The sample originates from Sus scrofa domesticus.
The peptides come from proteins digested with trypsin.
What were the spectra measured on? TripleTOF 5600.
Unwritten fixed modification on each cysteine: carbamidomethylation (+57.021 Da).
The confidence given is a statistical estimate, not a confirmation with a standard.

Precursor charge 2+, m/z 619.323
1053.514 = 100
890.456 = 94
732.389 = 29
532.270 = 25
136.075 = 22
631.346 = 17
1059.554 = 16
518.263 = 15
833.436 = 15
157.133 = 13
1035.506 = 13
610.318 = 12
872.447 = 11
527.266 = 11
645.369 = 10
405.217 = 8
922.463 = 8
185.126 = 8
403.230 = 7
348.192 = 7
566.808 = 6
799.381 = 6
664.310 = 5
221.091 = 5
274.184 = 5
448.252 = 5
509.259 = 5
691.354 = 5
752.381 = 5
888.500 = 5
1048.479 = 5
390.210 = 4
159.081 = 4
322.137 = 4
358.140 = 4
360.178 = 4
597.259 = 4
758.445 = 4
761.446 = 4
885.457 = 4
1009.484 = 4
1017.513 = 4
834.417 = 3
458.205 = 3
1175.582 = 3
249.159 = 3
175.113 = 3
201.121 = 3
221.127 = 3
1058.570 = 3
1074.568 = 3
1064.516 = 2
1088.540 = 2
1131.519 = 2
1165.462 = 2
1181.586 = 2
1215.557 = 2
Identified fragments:
- imm. Y, 136.08
- a2, 157.13
- b2, 185.13
- internal YG, 221.09
- y2, 274.18
- internal YGT, 322.14
- b3, 348.19
- y3, 403.23
- b4, 405.22
- y9-H2O^2, 518.26
- y9^2, 527.27
- y4, 532.27
- prec-H2O^2, 610.32
- y5, 631.35
- y6, 732.39
- y7, 833.44
- y8-H2O, 872.45
- y8, 890.46
- y9-H2O, 1035.51
- y9, 1053.51
Putative peptide: ALYGTTVEEVR (0.99)
PTMs: none | Molecular formula: C54H88N14O19 | Calculated monoisotopic mass: 1236.6350 Da | Bonds covered: 8 of 10 | Stretches of unproven order: A1-L2, V10-R11